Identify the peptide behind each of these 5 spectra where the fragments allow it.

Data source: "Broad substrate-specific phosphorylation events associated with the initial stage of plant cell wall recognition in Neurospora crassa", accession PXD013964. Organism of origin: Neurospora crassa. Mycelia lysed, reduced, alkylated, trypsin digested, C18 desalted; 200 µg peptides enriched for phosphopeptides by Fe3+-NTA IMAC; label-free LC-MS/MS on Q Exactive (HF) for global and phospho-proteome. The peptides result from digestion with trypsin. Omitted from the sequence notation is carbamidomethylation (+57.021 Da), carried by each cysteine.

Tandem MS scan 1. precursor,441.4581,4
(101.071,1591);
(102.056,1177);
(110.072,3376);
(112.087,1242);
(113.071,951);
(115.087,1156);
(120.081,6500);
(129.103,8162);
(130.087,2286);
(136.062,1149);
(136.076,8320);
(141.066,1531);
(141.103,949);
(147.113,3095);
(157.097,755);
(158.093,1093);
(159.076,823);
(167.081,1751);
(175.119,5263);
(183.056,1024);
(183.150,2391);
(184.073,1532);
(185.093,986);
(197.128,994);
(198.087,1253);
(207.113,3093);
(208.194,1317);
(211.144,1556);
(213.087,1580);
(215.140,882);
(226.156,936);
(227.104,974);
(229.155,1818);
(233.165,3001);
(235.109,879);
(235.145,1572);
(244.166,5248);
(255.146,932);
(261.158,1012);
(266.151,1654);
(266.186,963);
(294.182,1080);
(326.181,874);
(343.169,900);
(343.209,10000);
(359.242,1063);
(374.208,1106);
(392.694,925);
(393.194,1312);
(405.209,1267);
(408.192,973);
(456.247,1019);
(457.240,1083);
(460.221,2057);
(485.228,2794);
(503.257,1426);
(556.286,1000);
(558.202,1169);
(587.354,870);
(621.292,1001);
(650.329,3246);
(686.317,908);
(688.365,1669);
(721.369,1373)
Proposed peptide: TGGAT(ph)PSHASKPSVGGSGK
Probability: 55%
Runners-up: TGGATPS(ph)HASKPSVGGSGK, probability 15%; TGGATPSHAS(ph)KPSVGGSGK, probability 10%; T(ph)GGATPSHASKPSVGGSGK, probability 10%
The site of the modification is ambiguous.
Measured neutral mass: 1761.803 Da
Ion assignments for the first candidate:
(101.071,1591) "none";
(102.056,1177) "none";
(110.072,3376) "imm. H";
(112.087,1242) "none";
(113.071,951) "none";
(115.087,1156) "none";
(120.081,6500) "none";
(129.103,8162) "y1-H2O";
(130.087,2286) "y1-NH3";
(136.062,1149) "none";
(136.076,8320) "none";
(141.066,1531) "b2-H2O";
(141.103,949) "none";
(147.113,3095) "y1";
(157.097,755) "none";
(158.093,1093) "none";
(159.076,823) "b2";
(167.081,1751) "none";
(175.119,5263) "none";
(183.056,1024) "none";
(183.150,2391) "none";
(184.073,1532) "none";
(185.093,986) "none";
(197.128,994) "none";
(198.087,1253) "b3-H2O";
(207.113,3093) "none";
(208.194,1317) "none";
(211.144,1556) "none";
(213.087,1580) "none";
(215.140,882) "none";
(226.156,936) "none";
(227.104,974) "none";
(229.155,1818) "none";
(233.165,3001) "none";
(235.109,879) "none";
(235.145,1572) "none";
(244.166,5248) "none";
(255.146,932) "none";
(261.158,1012) "none";
(266.151,1654) "none";
(266.186,963) "none";
(294.182,1080) "none";
(326.181,874) "none";
(343.169,900) "none";
(343.209,10000) "none";
(359.242,1063) "none";
(374.208,1106) "none";
(392.694,925) "none";
(393.194,1312) "none";
(405.209,1267) "y5";
(408.192,973) "none";
(456.247,1019) "none";
(457.240,1083) "none";
(460.221,2057) "none";
(485.228,2794) "none";
(503.257,1426) "none";
(556.286,1000) "none";
(558.202,1169) "none";
(587.354,870) "none";
(621.292,1001) "none";
(650.329,3246) "none";
(686.317,908) "none";
(688.365,1669) "y8";
(721.369,1373) "none"

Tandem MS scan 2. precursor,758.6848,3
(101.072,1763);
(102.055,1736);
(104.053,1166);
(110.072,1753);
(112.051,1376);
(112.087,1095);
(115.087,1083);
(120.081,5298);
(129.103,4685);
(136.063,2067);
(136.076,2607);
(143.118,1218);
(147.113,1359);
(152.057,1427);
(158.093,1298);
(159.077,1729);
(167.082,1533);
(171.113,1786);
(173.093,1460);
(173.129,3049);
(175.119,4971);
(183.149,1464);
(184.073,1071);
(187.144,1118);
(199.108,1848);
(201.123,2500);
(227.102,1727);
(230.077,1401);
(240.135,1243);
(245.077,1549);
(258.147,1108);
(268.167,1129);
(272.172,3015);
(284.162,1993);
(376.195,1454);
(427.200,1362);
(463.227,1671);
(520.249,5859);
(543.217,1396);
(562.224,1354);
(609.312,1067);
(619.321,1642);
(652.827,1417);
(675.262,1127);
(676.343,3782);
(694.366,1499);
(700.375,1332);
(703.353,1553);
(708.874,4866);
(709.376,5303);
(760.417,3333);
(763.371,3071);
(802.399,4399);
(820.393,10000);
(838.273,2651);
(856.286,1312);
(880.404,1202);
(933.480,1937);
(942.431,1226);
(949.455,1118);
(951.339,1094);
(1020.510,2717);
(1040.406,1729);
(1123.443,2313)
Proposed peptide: DRS(ph)DSGASLATLSLGSGVGSGSGR
Probability: 50%
Runners-up: DRSDS(ph)GASLATLSLGSGVGSGSGR, probability 45%
The site of the modification is ambiguous.
Measured neutral mass: 2273.033 Da
Ion assignments for the first candidate:
(101.072,1763) "none";
(102.055,1736) "none";
(104.053,1166) "none";
(110.072,1753) "none";
(112.051,1376) "none";
(112.087,1095) "imm. R-NH3";
(115.087,1083) "none";
(120.081,5298) "none";
(129.103,4685) "none";
(136.063,2067) "none";
(136.076,2607) "none";
(143.118,1218) "none";
(147.113,1359) "none";
(152.057,1427) "none";
(158.093,1298) "y1-NH3";
(159.077,1729) "none";
(167.082,1533) "none";
(171.113,1786) "none";
(173.093,1460) "none";
(173.129,3049) "none";
(175.119,4971) "y1";
(183.149,1464) "none";
(184.073,1071) "none";
(187.144,1118) "none";
(199.108,1848) "none";
(201.123,2500) "none";
(227.102,1727) "none";
(230.077,1401) "none";
(240.135,1243) "SLG-H2O internal";
(245.077,1549) "none";
(258.147,1108) "SLG internal";
(268.167,1129) "none";
(272.172,3015) "none";
(284.162,1993) "none";
(376.195,1454) "y4";
(427.200,1362) "none";
(463.227,1671) "y5";
(520.249,5859) "y6";
(543.217,1396) "b5-H3PO4";
(562.224,1354) "b11-H2O^2";
(609.312,1067) "y14-NH3^2";
(619.321,1642) "y7";
(652.827,1417) "none";
(675.262,1127) "none";
(676.343,3782) "y8";
(694.366,1499) "none";
(700.375,1332) "none";
(703.353,1553) "none";
(708.874,4866) "none";
(709.376,5303) "none";
(760.417,3333) "none";
(763.371,3071) "y9";
(802.399,4399) "none";
(820.393,10000) "y10";
(838.273,2651) "b8-H2O";
(856.286,1312) "b8";
(880.404,1202) "none";
(933.480,1937) "y11";
(942.431,1226) "b10-H3PO4";
(949.455,1118) "none";
(951.339,1094) "none";
(1020.510,2717) "y12";
(1040.406,1729) "b10";
(1123.443,2313) "b11-H2O"

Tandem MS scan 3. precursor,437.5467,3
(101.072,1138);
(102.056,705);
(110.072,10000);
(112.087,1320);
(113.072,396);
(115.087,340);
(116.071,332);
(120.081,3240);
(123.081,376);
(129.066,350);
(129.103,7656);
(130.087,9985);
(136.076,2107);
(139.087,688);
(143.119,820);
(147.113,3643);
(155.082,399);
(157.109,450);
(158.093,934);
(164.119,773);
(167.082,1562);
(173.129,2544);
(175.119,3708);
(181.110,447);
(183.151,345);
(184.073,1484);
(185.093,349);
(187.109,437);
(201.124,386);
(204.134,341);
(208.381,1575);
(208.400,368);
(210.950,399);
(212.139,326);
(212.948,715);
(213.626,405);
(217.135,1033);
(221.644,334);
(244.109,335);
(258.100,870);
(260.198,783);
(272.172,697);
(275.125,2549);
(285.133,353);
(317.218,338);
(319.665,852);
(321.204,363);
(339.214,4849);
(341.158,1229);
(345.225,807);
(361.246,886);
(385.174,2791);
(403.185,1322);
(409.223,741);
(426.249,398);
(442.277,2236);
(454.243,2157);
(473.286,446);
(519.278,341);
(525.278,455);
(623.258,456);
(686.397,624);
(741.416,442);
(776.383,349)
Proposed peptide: HHQPS(ph)PSVTLK
Probability: 98%
Runners-up: n/a
Precursor mass error: +0.2 ppm | Explained intensity: 46% | Measured neutral mass: 1309.618 Da
Ion assignments:
(101.072,1138) "imm. Q";
(102.056,705) "none";
(110.072,10000) "imm. H";
(112.087,1320) "none";
(113.072,396) "none";
(115.087,340) "none";
(116.071,332) "none";
(120.081,3240) "none";
(123.081,376) "none";
(129.066,350) "none";
(129.103,7656) "y1-H2O";
(130.087,9985) "y1-NH3";
(136.076,2107) "none";
(139.087,688) "none";
(143.119,820) "none";
(147.113,3643) "y1";
(155.082,399) "none";
(157.109,450) "none";
(158.093,934) "none";
(164.119,773) "none";
(167.082,1562) "none";
(173.129,2544) "none";
(175.119,3708) "none";
(181.110,447) "none";
(183.151,345) "none";
(184.073,1484) "none";
(185.093,349) "none";
(187.109,437) "none";
(201.124,386) "none";
(204.134,341) "none";
(208.381,1575) "none";
(208.400,368) "none";
(210.950,399) "none";
(212.139,326) "none";
(212.948,715) "none";
(213.626,405) "none";
(217.135,1033) "none";
(221.644,334) "none";
(244.109,335) "none";
(258.100,870) "none";
(260.198,783) "y2";
(272.172,697) "none";
(275.125,2549) "b2";
(285.133,353) "b5-H3PO4^2";
(317.218,338) "none";
(319.665,852) "none";
(321.204,363) "none";
(339.214,4849) "none";
(341.158,1229) "none";
(345.225,807) "none";
(361.246,886) "y3";
(385.174,2791) "b3-H2O";
(403.185,1322) "b3";
(409.223,741) "none";
(426.249,398) "none";
(442.277,2236) "none";
(454.243,2157) "none";
(473.286,446) "none";
(519.278,341) "none";
(525.278,455) "none";
(623.258,456) "none";
(686.397,624) "none";
(741.416,442) "none";
(776.383,349) "none"

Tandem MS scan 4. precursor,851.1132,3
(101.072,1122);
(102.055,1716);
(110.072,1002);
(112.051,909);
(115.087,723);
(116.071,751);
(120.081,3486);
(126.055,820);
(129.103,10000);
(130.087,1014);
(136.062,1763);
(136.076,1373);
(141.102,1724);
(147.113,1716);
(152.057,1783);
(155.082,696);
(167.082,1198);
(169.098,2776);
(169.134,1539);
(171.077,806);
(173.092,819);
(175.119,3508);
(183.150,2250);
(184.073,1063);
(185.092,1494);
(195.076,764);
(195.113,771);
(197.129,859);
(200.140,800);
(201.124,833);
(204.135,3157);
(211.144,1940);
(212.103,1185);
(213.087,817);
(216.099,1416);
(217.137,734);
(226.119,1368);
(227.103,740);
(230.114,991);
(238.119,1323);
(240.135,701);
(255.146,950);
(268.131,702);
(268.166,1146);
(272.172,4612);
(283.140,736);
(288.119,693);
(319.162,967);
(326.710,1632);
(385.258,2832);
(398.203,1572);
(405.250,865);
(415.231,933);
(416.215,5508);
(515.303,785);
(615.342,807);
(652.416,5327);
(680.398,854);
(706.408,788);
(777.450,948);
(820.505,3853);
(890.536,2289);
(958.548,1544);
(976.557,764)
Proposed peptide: IPPPLSTIAPSTSNTSS(ph)PAPAVIPR
Probability: 65%
Runners-up: IPPPLSTIAPSTSNTS(ph)SPAPAVIPR, probability 20%
The site of the modification is ambiguous.
Measured neutral mass: 2550.318 Da
Ion assignments for the first candidate:
(101.072,1122) "none";
(102.055,1716) "none";
(110.072,1002) "none";
(112.051,909) "none";
(115.087,723) "none";
(116.071,751) "none";
(120.081,3486) "none";
(126.055,820) "none";
(129.103,10000) "none";
(130.087,1014) "none";
(136.062,1763) "none";
(136.076,1373) "none";
(141.102,1724) "none";
(147.113,1716) "none";
(152.057,1783) "none";
(155.082,696) "none";
(167.082,1198) "none";
(169.098,2776) "none";
(169.134,1539) "none";
(171.077,806) "none";
(173.092,819) "none";
(175.119,3508) "y1";
(183.150,2250) "a2";
(184.073,1063) "none";
(185.092,1494) "none";
(195.076,764) "none";
(195.113,771) "none";
(197.129,859) "none";
(200.140,800) "none";
(201.124,833) "none";
(204.135,3157) "none";
(211.144,1940) "b2";
(212.103,1185) "none";
(213.087,817) "none";
(216.099,1416) "none";
(217.137,734) "none";
(226.119,1368) "none";
(227.103,740) "none";
(230.114,991) "none";
(238.119,1323) "none";
(240.135,701) "APA internal";
(255.146,950) "y2-NH3";
(268.131,702) "none";
(268.166,1146) "PAV internal";
(272.172,4612) "y2";
(283.140,736) "none";
(288.119,693) "none";
(319.162,967) "none";
(326.710,1632) "y6^2";
(385.258,2832) "y3";
(398.203,1572) "none";
(405.250,865) "b4";
(415.231,933) "none";
(416.215,5508) "none";
(515.303,785) "none";
(615.342,807) "none";
(652.416,5327) "y6";
(680.398,854) "none";
(706.408,788) "b7";
(777.450,948) "none";
(820.505,3853) "y8";
(890.536,2289) "b9";
(958.548,1544) "none";
(976.557,764) "y10-H3PO4"

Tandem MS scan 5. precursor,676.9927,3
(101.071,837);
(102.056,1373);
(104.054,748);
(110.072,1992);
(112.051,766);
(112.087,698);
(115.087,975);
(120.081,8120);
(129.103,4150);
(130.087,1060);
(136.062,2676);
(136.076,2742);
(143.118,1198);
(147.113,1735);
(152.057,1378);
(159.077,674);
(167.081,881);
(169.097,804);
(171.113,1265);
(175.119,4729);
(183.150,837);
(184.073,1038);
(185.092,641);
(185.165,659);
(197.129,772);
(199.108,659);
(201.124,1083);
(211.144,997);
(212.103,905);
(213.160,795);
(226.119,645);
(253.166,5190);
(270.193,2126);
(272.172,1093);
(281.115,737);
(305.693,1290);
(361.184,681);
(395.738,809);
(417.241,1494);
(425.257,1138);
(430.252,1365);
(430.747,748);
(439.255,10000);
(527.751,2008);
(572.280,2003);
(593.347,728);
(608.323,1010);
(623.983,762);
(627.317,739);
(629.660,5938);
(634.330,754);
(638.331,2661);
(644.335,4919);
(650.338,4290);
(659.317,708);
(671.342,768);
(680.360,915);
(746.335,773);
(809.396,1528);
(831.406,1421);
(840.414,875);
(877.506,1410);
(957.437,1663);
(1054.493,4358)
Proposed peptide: LRPSRPTS(ph)PPNSSPNGER
Probability: 65%
Runners-up: LRPSRPT(ph)SPPNSSPNGER, probability 30%
The site of the modification is ambiguous.
Measured neutral mass: 2027.956 Da
Ion assignments for the first candidate:
(101.071,837) "none";
(102.056,1373) "imm. E";
(104.054,748) "none";
(110.072,1992) "none";
(112.051,766) "none";
(112.087,698) "imm. R-NH3";
(115.087,975) "none";
(120.081,8120) "none";
(129.103,4150) "none";
(130.087,1060) "none";
(136.062,2676) "none";
(136.076,2742) "none";
(143.118,1198) "none";
(147.113,1735) "none";
(152.057,1378) "none";
(159.077,674) "none";
(167.081,881) "none";
(169.097,804) "none";
(171.113,1265) "none";
(175.119,4729) "y1";
(183.150,837) "none";
(184.073,1038) "none";
(185.092,641) "none";
(185.165,659) "none";
(197.129,772) "none";
(199.108,659) "none";
(201.124,1083) "none";
(211.144,997) "none";
(212.103,905) "none";
(213.160,795) "none";
(226.119,645) "none";
(253.166,5190) "b2-NH3";
(270.193,2126) "b2";
(272.172,1093) "none";
(281.115,737) "none";
(305.693,1290) "b5^2";
(361.184,681) "y3";
(395.738,809) "b7-H2O^2";
(417.241,1494) "none";
(425.257,1138) "none";
(430.252,1365) "none";
(430.747,748) "none";
(439.255,10000) "b8-H3PO4^2";
(527.751,2008) "y10^2";
(572.280,2003) "y5";
(593.347,728) "b5-NH3";
(608.323,1010) "none";
(623.983,762) "none";
(627.317,739) "none";
(629.660,5938) "none";
(634.330,754) "none";
(638.331,2661) "none";
(644.335,4919) "prec-H3PO4^3";
(650.338,4290) "none";
(659.317,708) "y6";
(671.342,768) "none";
(680.360,915) "b13-H3PO4^2";
(746.335,773) "none";
(809.396,1528) "none";
(831.406,1421) "y16-H3PO4^2";
(840.414,875) "none";
(877.506,1410) "b8-H3PO4";
(957.437,1663) "y9";
(1054.493,4358) "y10"